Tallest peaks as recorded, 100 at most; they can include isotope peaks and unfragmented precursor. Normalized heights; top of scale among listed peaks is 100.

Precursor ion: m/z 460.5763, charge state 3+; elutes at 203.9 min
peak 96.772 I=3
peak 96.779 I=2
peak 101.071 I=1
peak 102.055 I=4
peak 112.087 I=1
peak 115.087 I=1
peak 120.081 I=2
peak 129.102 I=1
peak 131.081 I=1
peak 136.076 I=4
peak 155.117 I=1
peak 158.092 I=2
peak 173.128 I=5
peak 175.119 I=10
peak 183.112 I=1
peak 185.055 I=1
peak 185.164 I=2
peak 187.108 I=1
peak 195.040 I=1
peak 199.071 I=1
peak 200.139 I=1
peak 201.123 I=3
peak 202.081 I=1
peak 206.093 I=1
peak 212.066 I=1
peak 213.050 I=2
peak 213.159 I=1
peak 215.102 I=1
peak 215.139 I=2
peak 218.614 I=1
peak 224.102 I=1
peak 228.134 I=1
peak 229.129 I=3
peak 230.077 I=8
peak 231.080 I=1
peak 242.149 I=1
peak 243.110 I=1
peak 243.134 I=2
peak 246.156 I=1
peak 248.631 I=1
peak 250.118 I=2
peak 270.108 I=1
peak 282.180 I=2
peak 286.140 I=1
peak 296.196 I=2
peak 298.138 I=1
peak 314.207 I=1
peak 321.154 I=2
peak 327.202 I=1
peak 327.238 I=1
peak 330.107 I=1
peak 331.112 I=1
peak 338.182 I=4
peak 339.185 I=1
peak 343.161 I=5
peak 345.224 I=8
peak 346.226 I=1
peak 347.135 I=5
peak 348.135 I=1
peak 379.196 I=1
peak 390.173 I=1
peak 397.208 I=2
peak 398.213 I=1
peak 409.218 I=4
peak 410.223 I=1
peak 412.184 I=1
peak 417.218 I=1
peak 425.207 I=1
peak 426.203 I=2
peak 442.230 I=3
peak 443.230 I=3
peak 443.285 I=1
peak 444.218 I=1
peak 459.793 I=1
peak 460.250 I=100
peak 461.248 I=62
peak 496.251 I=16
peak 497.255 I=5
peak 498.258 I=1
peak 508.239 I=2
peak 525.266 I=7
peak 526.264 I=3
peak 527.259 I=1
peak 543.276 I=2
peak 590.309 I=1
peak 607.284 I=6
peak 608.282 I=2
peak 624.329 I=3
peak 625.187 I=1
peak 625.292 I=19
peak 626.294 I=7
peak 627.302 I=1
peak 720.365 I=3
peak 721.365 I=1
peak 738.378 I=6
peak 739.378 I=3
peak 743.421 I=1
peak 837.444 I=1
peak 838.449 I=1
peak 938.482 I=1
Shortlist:
1. DNLVTVIESAYR	99%
Mods: none | Calculated monoisotopic mass: 1378.7092 Da | Matched intensity: 42% | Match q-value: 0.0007 | Neutral mass: 1378.707 Da
Peak annotations:
mz,ion
102.055,imm E
112.087,imm R-NH3
136.076,imm Y
158.092,y1-NH3+
173.128,VT-CO internal
175.119,y1+
183.112,VT-H2O internal
185.164,LV-CO internal
200.139,NL-CO internal
201.123,VT internal
202.081,a2+
212.066,b2-H2O+
213.050,b2-NH3+
213.159,LV internal
215.139,IE-CO internal
228.134,NL internal
230.077,b2+
231.080,b2+ isotope
243.134,IE internal
248.631,y4++
296.196,LVT-H2O internal
314.207,LVT internal
321.154,y2-NH3+
327.202,NLV internal
338.182,y2+
339.185,y2+ isotope
343.161,b3+
409.218,y3+
410.223,y3+ isotope
425.207,b4-NH3+
442.230,b4+
496.251,y4+
497.255,y4+ isotope
498.258,y4+ 2nd isotope
525.266,b5-H2O+
526.264,b5-H2O+ isotope
543.276,b5+
607.284,y5-H2O+
608.282,y5-H2O+ isotope
624.329,b6-H2O+
625.292,y5+
626.294,y5+ isotope
627.302,y5+ 2nd isotope
720.365,y6-H2O+
721.365,y6-H2O+ isotope
738.378,y6+
739.378,y6+ isotope
837.444,y7+
838.449,y7+ isotope

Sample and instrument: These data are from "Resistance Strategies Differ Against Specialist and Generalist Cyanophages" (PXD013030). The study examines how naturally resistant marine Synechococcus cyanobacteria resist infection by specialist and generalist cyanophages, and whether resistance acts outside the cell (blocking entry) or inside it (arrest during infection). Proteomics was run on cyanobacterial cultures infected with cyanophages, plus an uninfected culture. The sample: organism: Synechococcus; treatment: cyanophage infection. Protease: trypsin. Fragmentation was carried out by HCD, with Q Exactive as the instrument.